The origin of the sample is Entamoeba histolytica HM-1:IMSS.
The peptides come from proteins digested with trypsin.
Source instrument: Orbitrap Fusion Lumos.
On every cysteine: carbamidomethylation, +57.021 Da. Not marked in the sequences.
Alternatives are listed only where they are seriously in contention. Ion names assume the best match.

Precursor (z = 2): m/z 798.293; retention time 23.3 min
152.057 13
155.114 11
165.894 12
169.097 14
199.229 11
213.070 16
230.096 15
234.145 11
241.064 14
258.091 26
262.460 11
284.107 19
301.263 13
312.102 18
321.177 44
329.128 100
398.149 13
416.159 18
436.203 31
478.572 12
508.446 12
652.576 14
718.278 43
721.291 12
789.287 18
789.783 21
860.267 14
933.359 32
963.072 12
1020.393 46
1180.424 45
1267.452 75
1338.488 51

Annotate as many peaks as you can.
234.145 y2 | 321.177 y3 | 436.203 y4 | 933.359 y8 | 1020.393 y9 | 1180.424 y10 | 1267.452 y11 | 1338.488 y12 | 718.278 y13++ | 258.091 b2 | 329.128 b3 | 416.159 b4 | 398.149 b4-H2O | 230.096 a2 | 789.287 parent-H2O++ | 789.783 parent-NH3++ | 169.097 int PA

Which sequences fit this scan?
CPASCSSCSYDSSK
Assignment confidence: confident

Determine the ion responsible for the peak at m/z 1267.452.
Ion y11 is the peak at m/z 1267.452: the last 11 residues (SCSSCSYDSSK), charge 1+.

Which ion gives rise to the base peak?
m/z 329.128 is labelled b3, which refers to the first 3 residues (CPA), charge 1+.

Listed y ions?
y2, y3, y4, y8, y9, y10, y11, y12 and y13.

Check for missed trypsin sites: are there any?
The peptide contains none.